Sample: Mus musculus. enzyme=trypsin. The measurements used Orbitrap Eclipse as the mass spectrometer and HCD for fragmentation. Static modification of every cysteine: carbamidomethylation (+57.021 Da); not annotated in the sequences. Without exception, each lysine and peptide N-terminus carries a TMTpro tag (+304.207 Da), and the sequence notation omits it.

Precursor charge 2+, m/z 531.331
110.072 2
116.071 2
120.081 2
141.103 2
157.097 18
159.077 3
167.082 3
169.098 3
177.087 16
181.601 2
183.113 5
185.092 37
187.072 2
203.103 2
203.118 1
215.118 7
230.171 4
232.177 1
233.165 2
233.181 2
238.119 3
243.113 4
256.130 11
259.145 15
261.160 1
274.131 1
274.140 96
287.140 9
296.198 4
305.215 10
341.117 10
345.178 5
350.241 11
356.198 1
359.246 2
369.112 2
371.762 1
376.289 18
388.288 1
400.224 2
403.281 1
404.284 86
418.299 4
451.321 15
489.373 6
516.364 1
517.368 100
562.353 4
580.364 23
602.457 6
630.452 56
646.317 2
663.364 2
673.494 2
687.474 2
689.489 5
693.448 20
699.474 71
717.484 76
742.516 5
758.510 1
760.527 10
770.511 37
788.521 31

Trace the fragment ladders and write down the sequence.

The precursor at m/z 531.331, charge 2+, has a neutral mass of 1060.647 Da.

y series | from C-terminus | start H2O + H+ (19.018):
y2 177.087: +158.069 = a gap that could be A + S, or G + T
y3 274.140: +97.053 = P
y4 345.178: +71.038 = A
Subtract the last y ion from the whole peptide (MH+): 716.48 = a gap that this step does not resolve

b series, reading in from the N-terminus, initial value a proton (1.007):
b1 404.284: +403.277 = V with the terminal +304.21
b2 517.368: +113.084 = L/I
b3 630.452: +113.084 = L/I
b4 717.484: +87.032 = S
b5 788.521: +71.037 = A
From the end of the b ladder to the whole peptide (MH+, less water): 255.12 = a gap that this step does not resolve

So far the sequence reads VLLSAP[158.069], with masses in place of the unread parts. L = Leu or Ile.

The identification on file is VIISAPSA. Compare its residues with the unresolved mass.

The gap of 158.069 is SA, calculated 158.069.
Whole peptide: calculated 1060.645 Da, measured 1060.647.

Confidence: 99%
Assignments: 517.368 [b_2] | 274.140 [y_3] | 404.284 [b_1] | 717.484 [b_4] | 699.474 [b_4-H2O] | 630.452 [b_3] | 185.092 [int(PS)] | 770.511 [b_5-H2O] | 788.521 [b_5] | 376.289 [a_1] | 157.097 [int(PS-CO)] | 177.087 [y_2] | 256.130 [y_3-H2O] | 760.527 [a_5] | 305.215 [tag ion] | 489.373 [a_2] | 602.457 [a_3] | 689.489 [a_4] | 345.178 [y_4] | 167.082 [int(PS-H2O)] | 159.077 [y_2-H2O] | 169.098 [int(AP)] | 141.103 [int(AP-CO)]